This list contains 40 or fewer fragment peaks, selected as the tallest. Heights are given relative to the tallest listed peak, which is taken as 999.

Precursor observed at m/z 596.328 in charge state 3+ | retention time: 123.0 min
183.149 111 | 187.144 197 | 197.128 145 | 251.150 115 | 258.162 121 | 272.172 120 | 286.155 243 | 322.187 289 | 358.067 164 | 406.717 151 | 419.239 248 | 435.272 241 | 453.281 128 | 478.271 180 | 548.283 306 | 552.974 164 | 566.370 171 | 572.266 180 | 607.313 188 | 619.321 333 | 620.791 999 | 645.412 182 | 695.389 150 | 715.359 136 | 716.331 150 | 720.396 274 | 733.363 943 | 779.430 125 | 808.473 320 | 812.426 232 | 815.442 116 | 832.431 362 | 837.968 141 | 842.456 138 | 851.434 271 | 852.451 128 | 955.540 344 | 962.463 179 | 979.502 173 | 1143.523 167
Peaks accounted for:
ion	m/z
int. HI	251.150
y2	272.172
b3	322.187
y3	419.239
b4	435.272
b8++	478.271
y4	548.283
y5	619.321
b6	645.412
y6-NH3	716.331
y6	733.363
b7	808.473
y7	832.431
b8	955.540
y8-NH3	962.463
y8	979.502
Call: IAHIPLYFVNAQ[Deamidated]FPR
P(correct): 0.99
Lower-ranked matches: none close
PTMs: deamidation on Q12 | Molecular formula: C87H127N21O20 | Intensity explained: 48% | Protein match: Aladin (AAAS, Q9NRG9) | Location: 479-493 | Taxon: Homo sapiens | Neutral mass: 1785.962 Da | Order not shown by the fragments: I1-H3, P5-L6, P14-R15

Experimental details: Source organism: Homo sapiens. Conditions of this sample: run type: fraction series; material: cell lysate tryptic digest; method: 2D SCX-RP UHPLC-MS/MS, long gradients; fraction: SCX 500 mM salt step. Proteins were proteolysed with trypsin. Peptides were fragmented with HCD.